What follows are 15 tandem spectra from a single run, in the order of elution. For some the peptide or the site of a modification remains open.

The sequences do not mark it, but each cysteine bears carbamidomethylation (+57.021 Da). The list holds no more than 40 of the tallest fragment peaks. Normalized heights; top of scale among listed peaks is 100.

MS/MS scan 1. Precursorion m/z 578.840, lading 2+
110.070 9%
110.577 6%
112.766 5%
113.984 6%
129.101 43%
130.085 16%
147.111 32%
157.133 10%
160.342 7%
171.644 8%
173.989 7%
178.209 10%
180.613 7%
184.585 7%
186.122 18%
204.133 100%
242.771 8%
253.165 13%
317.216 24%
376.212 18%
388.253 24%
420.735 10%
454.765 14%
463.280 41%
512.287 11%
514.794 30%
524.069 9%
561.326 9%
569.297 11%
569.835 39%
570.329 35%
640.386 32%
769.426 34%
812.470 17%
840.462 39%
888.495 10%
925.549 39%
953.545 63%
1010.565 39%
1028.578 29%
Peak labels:
  147.111 y1 +K
  204.133 y2 +G
  317.216 y3 +L
  388.253 y4 +A
  512.287 b4
  640.386 b5 +K
  769.426 b6 +E
  840.462 b7 +A
  420.735 b7(2+)
  953.545 b8 +L
  1010.565 b9 +G
  129.101 y1-18
  130.085 y1-17
  186.122 y2-18
  253.165 b2-17
  376.212 b6-18(2+)
  812.470 a7
  925.549 a8
  569.835 prec-18(2+)
  570.329 prec-17(2+)
Ranking:
#1 LRQNKEALGK (99%)
Monoisotopic mass: 1155.6724 Da
Share of listed intensity explained: 73%
Source protein: aldehyde dehydrogenase (NAD(+)) (Fjoh_1225, A5FKL2)
Residues: 94-103

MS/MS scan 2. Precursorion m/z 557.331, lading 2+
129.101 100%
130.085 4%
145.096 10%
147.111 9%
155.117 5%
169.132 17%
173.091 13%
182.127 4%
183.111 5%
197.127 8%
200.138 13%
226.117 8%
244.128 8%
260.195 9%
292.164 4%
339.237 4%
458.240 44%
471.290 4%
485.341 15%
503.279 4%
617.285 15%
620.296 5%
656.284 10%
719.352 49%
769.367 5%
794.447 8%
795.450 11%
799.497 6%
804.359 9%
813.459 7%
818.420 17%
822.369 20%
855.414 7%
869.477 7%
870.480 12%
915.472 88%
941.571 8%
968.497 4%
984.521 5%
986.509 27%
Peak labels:
  147.111 y1 +K
  485.341 y4 +PLK
  799.497 y7 +NTV
  941.571 y9 +AA
  471.290 y9(2+)
  173.091 b2 +TA
  244.128 b3 +A
  129.101 y1-18
  130.085 y1-17
  226.117 b3-18
  145.096 a2
Ranking:
#1 TAAANTVPLKK (90%)
Monoisotopic mass: 1112.6554 Da
Share of listed intensity explained: 31%
Source protein: Amidohydrolase 3 (Fjoh_4274, A5FBY9)
Residues: 442-452

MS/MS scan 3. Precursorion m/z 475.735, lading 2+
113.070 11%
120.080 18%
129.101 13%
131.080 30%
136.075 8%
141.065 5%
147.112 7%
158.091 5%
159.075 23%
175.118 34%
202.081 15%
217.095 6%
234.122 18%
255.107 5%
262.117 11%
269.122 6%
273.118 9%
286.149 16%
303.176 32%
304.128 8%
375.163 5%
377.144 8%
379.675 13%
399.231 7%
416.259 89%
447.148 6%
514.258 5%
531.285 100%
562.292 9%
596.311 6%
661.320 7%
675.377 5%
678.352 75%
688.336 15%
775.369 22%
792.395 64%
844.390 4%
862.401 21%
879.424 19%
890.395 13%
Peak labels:
  175.118 y1 +R
  303.176 y2 +Q
  416.259 y3 +I
  531.285 y4 +D
  678.352 y5 +F
  792.395 y6 +N
  879.424 y7 +S
  159.075 b2 +AS
  273.118 b3 +N
  158.091 y1-17
  286.149 y2-17
  399.231 y3-17
  514.258 y4-17
  661.320 y5-17
  775.369 y6-17
  862.401 y7-17
  141.065 b2-18
  255.107 b3-18
  131.080 a2
  202.081 internal-SN
  234.122 internal-NF-28
  262.117 internal-NF
  377.144 internal-NFD
  120.080 immonium F
Ranking:
#1 ASNFDIQR (99%)
Monoisotopic mass: 949.4617 Da
Share of listed intensity explained: 83%
Source protein: AsmA family protein (Fjoh_3185, A5FF12)
Residues: 887-894

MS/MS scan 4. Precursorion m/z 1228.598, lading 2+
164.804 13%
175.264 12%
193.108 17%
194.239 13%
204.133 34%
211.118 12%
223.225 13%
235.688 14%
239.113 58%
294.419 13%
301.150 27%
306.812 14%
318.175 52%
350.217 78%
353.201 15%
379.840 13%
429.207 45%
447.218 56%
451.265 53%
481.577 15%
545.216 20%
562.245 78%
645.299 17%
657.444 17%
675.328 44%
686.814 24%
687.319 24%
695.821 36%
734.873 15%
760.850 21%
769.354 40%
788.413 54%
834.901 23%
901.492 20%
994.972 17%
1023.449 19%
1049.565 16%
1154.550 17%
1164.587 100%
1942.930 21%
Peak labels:
  204.133 y2 +GK
  318.175 y3 +N
  447.218 y4 +E
  562.245 y5 +D
  675.328 y6 +I
  788.413 y7 +L
  901.492 y8 +L
  350.217 b3 +VLH
  451.265 b4 +T
  834.901 b15(2+)
  301.150 y3-17
  429.207 y4-18
  545.216 y5-17
  645.299 b12-18(2+)
  695.821 b13-18(2+)
  769.354 b14-18(2+)
  211.118 internal-HT-28
  239.113 internal-HT
Ranking:
#1 VLHTPGHTM(ox)ESTTFLLIDENGK (90%)
Monoisotopic mass: 2455.2053 Da
Share of listed intensity explained: 63%
Source protein: Beta-lactamase domain protein (Fjoh_4881, A5FA92)
Residues: 104-125

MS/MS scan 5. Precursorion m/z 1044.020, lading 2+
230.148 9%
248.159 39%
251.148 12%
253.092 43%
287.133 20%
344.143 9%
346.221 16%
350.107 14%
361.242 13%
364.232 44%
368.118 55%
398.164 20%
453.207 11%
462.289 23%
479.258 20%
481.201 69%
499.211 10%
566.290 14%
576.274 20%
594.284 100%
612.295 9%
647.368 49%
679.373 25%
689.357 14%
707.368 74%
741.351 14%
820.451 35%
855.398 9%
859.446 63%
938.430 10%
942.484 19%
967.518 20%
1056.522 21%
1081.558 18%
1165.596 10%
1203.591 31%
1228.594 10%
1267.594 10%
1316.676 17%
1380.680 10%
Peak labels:
  248.159 y2 +TK
  361.242 y3 +I
  462.289 y4 +T
  647.368 y6 +GQ
  859.446 y8 +PD
  1267.594 y11 +FNM(ox)
  1380.680 y12 +L
  364.232 b3 +LLH
  479.258 b4 +D
  594.284 b5 +D
  707.368 b6 +L
  820.451 b7 +L
  967.518 b8 +F
  1081.558 b9 +N
  1228.594 b10 +M(ox)
  230.148 y2-18
  942.484 y9-64
  1056.522 y10-64
  1203.591 y11-64
  1316.676 y12-64
  346.221 b3-18
  576.274 b5-18
  689.357 b6-18
  855.398 b15-17(2+)
  566.290 a5
  679.373 a6
  251.148 internal-LH
  253.092 internal-HD
  287.133 internal-GQT
  344.143 internal-DDL
  368.118 internal-HDD
  398.164 internal-PDGQ
  481.201 internal-LHDD
  499.211 internal-PDGQT
  612.295 internal-PDGQTI
Ranking:
#1 LLHDDLLFNM(ox)PDGQTITK (99%)
Monoisotopic mass: 2086.0405 Da
Share of listed intensity explained: 94%
Source protein: DUF4440 domain-containing protein (Fjoh_0528, A5FMK8)
Residues: 28-45

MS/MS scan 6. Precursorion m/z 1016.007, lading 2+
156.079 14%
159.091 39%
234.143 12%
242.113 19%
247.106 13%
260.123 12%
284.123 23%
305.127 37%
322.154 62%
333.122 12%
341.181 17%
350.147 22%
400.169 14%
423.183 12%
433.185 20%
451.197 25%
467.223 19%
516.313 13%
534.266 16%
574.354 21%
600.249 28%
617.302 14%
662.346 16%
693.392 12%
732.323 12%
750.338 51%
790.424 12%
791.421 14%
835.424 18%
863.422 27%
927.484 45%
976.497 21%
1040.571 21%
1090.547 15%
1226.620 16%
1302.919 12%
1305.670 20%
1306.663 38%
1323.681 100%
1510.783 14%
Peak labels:
  234.143 y2 +SK
  574.354 y5 +LLN
  790.424 y7 +TD
  927.484 y8 +H
  1040.571 y9 +I
  1226.620 y11 +GE
  1323.681 y12 +P
  662.346 y12(2+)
  350.147 b2 +WY
  451.197 b3 +T
  1305.670 y12-18
  1306.663 y12-17
  433.185 b3-18
  322.154 a2
  242.113 internal-TAS-18
  260.123 internal-TAS
  284.123 internal-PGE
  341.181 internal-SVPG
  423.183 internal-YTAS
  467.223 internal-IHTD
  534.266 internal-PGEIH
  159.091 immonium W
Ranking:
#1 WYTASVPGEIHTDLLNSK (99%)
Monoisotopic mass: 2030.0109 Da
Share of listed intensity explained: 63%
Source protein: Beta-mannosidase (Fjoh_2713, A5FGD2)
Residues: 43-60

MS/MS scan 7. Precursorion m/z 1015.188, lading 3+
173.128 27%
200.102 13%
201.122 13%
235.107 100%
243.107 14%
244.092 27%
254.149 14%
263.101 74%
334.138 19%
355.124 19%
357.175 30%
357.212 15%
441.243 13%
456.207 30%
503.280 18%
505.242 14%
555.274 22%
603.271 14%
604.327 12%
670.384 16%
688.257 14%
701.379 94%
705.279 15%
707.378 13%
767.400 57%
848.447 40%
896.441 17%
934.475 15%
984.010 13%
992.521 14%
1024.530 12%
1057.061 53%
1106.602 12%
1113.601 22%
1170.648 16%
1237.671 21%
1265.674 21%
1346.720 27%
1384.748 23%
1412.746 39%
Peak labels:
  503.280 y4
  604.327 y5 +T
  701.379 y6 +P
  848.447 y7 +F
  1346.720 y11
  1057.061 y18(2+)
  1113.601 y19(2+) +L
  263.101 b2 +DF
  334.138 b3 +A
  705.279 b6 +QNE
  357.212 y3-17
  688.257 b6-17
  235.107 a2
  200.102 internal-AQ
  243.107 internal-QN
  244.092 internal-NE
  254.149 internal-PGV
  357.175 internal-NEL
  456.207 internal-PTEQ
  555.274 internal-PTEQV
Ranking:
#1 DFAQNELLPGVIERDEKQIFPTEQVK (90%)
Monoisotopic mass: 3042.5662 Da
Share of listed intensity explained: 63%
Source protein: Cyclohex-1-ene-1-carbonyl-CoA dehydrogenase (Fjoh_0455, A5FMS2)
Residues: 18-43

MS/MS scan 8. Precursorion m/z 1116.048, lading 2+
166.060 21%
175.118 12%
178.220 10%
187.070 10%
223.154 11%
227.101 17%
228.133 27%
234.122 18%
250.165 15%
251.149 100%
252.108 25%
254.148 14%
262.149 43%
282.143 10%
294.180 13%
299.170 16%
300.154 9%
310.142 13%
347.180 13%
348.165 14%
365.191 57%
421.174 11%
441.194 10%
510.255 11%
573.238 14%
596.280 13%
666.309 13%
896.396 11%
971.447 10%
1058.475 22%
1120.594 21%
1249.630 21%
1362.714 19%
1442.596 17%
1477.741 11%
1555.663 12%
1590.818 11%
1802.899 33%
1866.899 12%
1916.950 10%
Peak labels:
  175.118 y1 +R
  262.149 y2 +S
  1866.899 y16
  251.149 b2 +IH
  365.191 b3 +N
  1120.594 y10-64
  1249.630 y11-64
  1362.714 y12-64
  1477.741 y13-64
  1590.818 y14-64
  1802.899 y16-64
  1916.950 y17-64
  347.180 b3-18
  348.165 b3-17
  223.154 a2
  282.143 internal-IEG-18
  300.154 internal-IEG
  441.194 internal-PDLD
Ranking:
#1 IHNPDLDIEGLLLTM(ox)YDSR (60%)
#2 other (40%)

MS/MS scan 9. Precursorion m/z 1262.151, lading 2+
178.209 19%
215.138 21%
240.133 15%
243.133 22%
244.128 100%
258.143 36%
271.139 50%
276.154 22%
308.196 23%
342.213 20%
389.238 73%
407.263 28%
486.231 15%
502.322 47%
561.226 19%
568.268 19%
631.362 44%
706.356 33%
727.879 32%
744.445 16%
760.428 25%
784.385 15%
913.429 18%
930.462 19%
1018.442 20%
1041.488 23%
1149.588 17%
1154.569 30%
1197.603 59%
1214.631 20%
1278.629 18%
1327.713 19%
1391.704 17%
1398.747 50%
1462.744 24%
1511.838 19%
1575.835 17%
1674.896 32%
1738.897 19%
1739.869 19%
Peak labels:
  760.428 y7
  1149.588 y10 +ELM(ox)
  1278.629 y11 +E
  1391.704 y12 +L
  1462.744 y13 +A
  1575.835 y14 +L
  1738.897 y15 +Y
  271.139 b3 +VGN
  1214.631 y11-64
  1327.713 y12-64
  1398.747 y13-64
  1511.838 y14-64
  1674.896 y15-64
  568.268 b7-17
  930.462 b10-18
Ranking:
#1 VGNVGSASIYLALEELM(ox)NSGNLKK (90%)
Monoisotopic mass: 2522.3050 Da
Share of listed intensity explained: 32%
Source protein: 3-oxoacyl-[acyl-carrier-protein] synthase III protein DarB (darB, A5FKX6)
Residues: 330-353

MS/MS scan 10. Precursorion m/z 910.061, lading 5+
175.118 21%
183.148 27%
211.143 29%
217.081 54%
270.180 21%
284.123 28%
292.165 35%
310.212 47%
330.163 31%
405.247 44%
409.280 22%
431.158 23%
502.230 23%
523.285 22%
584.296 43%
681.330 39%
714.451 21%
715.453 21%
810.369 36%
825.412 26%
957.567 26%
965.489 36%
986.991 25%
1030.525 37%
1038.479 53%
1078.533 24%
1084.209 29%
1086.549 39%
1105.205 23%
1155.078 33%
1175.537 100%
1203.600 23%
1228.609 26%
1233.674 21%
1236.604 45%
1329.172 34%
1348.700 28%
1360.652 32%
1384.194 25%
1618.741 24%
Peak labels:
  175.118 y1 +R
  681.330 y5
  810.369 y6 +E
  1038.479 y8 +EV
  1175.537 y9 +H
  1360.652 y11 +GK
  1086.549 y18(2+)
  1155.078 y19(2+) +H
  1236.604 y20(2+) +Y
  1105.205 y28(3+)
  292.165 b2 +YK
  405.247 b3 +I
  714.451 b6 +PIV
  957.567 b9 +VSG
  1233.674 b11 +FE
  1384.194 y23-17(2+)
  183.148 internal-IP-28
  211.143 internal-IP
  284.123 internal-PAD
  310.212 internal-PIV
  409.280 internal-PIVV
  431.158 internal-PADM(ox)
Ranking:
#1 YKIPIVVSGFEPADM(ox)VQAIYHTVLQLEQGKHEVENQYTR (90%)
Monoisotopic mass: 4545.3002 Da
Share of listed intensity explained: 59%
Source protein: Hydrogenase expression/formation protein HypD (Fjoh_3912, A5FCZ4)
Residues: 210-248

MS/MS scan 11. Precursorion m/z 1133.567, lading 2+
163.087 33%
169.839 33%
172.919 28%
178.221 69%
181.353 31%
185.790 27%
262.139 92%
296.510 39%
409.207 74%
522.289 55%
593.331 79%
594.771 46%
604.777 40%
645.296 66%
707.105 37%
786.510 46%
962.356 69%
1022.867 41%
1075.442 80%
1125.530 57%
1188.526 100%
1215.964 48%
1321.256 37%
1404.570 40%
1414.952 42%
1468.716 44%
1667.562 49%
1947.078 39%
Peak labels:
  262.139 y2 +DK
  409.207 y3 +F
  522.289 y4 +L
  593.331 y5 +A
  962.356 b8
  1075.442 b9 +I
  1188.526 b10 +I
  594.771 b10(2+)
  645.296 b11(2+) +T
Ranking:
#1 RGDM(ox)EQNDIITLSAIALFDK (90%)
Monoisotopic mass: 2265.1311 Da
Share of listed intensity explained: 46%
Source protein: WGR domain protein (Fjoh_4733, A5FAP3)
Residues: 155-174

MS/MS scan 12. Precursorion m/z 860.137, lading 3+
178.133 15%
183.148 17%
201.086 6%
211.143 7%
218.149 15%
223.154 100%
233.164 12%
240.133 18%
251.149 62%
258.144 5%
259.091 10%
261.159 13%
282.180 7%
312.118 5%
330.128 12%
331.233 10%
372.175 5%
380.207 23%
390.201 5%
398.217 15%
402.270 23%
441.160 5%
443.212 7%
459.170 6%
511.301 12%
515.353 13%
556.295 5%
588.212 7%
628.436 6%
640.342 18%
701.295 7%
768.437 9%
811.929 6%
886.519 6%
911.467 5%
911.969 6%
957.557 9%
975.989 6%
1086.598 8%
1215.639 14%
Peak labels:
  218.149 y2 +AK
  331.233 y3 +L
  402.270 y4 +A
  515.353 y5 +I
  628.436 y6 +I
  886.519 y8 +EE
  957.557 y9 +A
  1086.598 y10 +E
  1215.639 y11 +E
  251.149 b2 +HI
  398.217 b3 +F
  511.301 b4 +I
  640.342 b5 +E
  768.437 b6 +K
  911.467 b16(2+)
  975.989 b17(2+) +E
  380.207 b3-18
  223.154 a2
  183.148 internal-PI-28
  201.086 internal-EA
  211.143 internal-PI
  233.164 internal-IF-28
  240.133 internal-EK-18
  258.144 internal-EK
  259.091 internal-EE
  261.159 internal-IF
  282.180 internal-PIA
  312.118 internal-EEA-18
  330.128 internal-EEA
  372.175 internal-EEI
  390.201 internal-FIE
  443.212 internal-AEEI
  459.170 internal-EEAE
  911.969 b16(2+)+i
Ranking:
#1 HIFIEKPIANTVEEAEEIIALAK (99%)
Monoisotopic mass: 2577.4054 Da
Share of listed intensity explained: 92%
Source protein: Oxidoreductase domain protein (Fjoh_3447, A5FEA6)
Residues: 86-108

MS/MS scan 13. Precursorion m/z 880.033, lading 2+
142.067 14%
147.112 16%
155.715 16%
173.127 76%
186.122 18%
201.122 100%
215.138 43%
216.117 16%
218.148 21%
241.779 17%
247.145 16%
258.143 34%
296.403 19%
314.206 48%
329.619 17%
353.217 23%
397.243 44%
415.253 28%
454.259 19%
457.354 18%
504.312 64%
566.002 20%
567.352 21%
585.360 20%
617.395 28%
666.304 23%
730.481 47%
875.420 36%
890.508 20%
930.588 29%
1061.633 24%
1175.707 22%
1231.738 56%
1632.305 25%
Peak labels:
  147.112 y1 +K
  218.148 y2 +A
  504.312 y5 +GKT
  617.395 y6 +I
  730.481 y7 +L
  930.588 y9 +SI
  1061.633 y10 +M
  1231.738 y12 +GL
  201.122 b2 +SI
  314.206 b3 +I
  415.253 b4 +T
  585.360 b6 +LG
  397.243 b4-18
  567.352 b6-18
  173.127 a2
  186.122 internal-GK
  215.138 internal-IT
Ranking:
#1 SIITLGLMSILIGKTAK (99%)
Monoisotopic mass: 1758.0689 Da
Share of listed intensity explained: 66%
Source protein: Phosphate acetyltransferase (Fjoh_3529, A5FE25)
Residues: 17-33

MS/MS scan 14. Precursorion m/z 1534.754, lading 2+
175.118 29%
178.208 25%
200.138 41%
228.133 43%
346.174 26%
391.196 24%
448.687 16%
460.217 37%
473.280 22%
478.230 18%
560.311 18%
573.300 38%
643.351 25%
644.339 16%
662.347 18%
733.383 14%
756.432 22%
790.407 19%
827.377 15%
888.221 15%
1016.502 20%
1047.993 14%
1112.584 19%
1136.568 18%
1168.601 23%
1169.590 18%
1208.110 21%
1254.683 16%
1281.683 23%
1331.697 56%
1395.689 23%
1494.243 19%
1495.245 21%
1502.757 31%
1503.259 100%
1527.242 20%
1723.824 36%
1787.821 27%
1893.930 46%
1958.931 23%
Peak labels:
  175.118 y1 +R
  473.280 y4 +NAI
  560.311 y5 +S
  1395.689 y12
  1787.821 y16
  1047.993 y19(2+) +HGL
  228.133 b2 +NI
  391.196 b3 +Y
  478.230 b4 +S
  662.347 b6 +IA
  733.383 b7 +A
  790.407 b8 +G
  1168.601 b12
  1281.683 b13 +L
  643.351 y6-64
  756.432 y7-64
  1331.697 y12-64
  1723.824 y16-64
  1893.930 y18-64
  460.217 b4-18
  573.300 b5-18
  644.339 b6-18
  200.138 a2
  1502.757 prec-64(2+)
  1503.259 prec-64(2+)+i
Ranking:
#1 NIYSIAAGIAHGLGYGDNFQSVLM(ox)SNAIR (90%)
Monoisotopic mass: 3067.5186 Da
Share of listed intensity explained: 72%
Source protein: Glycerol-3-phosphate dehydrogenase (Fjoh_0762, A5FLX1)
Residues: 195-223

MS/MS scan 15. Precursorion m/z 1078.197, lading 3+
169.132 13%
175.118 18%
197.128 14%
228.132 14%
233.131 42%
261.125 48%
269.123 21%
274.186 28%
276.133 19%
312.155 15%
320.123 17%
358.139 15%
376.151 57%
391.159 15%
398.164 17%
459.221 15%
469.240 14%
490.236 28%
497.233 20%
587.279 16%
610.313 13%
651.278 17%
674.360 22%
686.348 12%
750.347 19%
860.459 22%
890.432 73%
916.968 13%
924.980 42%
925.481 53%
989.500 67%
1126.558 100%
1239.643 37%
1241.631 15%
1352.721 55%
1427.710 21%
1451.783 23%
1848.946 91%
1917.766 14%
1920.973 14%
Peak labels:
  175.118 y1 +R
  490.236 y3 +WE
  674.360 y5 +LA
  890.432 y7 +SE
  989.500 y8 +V
  1126.558 y9 +H
  1239.643 y10 +L
  1352.721 y11 +L
  1451.783 y12 +V
  1848.946 y16
  924.980 y16(2+)
  261.125 b2 +M(ox)L
  376.151 b3 +D
  651.278 b6 +FGA
  750.347 b7 +V
  197.128 b2-64
  312.155 b3-64
  358.139 b3-18
  459.221 b4-64
  587.279 b6-64
  686.348 b7-64
  233.131 a2
  228.132 internal-GAV
  269.123 internal-PGN
  276.133 internal-FGA
  320.123 internal-DFG
  391.159 internal-DFGA
  398.164 internal-PGNE
  497.233 internal-PGNEV
  610.313 internal-PGNEVL
  925.481 y16(2+)+i
Ranking:
#1 M(ox)LDFGAVVEYTAAPGNEVLLHVSELAWER (99%)
Monoisotopic mass: 3231.5911 Da
Share of listed intensity explained: 87%
Source protein: Polyribonucleotide nucleotidyltransferase (pnp, A5FJZ1)
Residues: 640-668

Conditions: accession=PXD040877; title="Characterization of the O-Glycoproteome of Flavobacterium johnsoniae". Species: Flavobacterium johnsoniae UW101. The sample: strain: UW101; material: soluble fraction; extract: SDS-PAGE gel bands, trypsin digest. Peptides were generated by digestion with trypsin. Acquisition instrument: Orbitrap Fusion Lumos.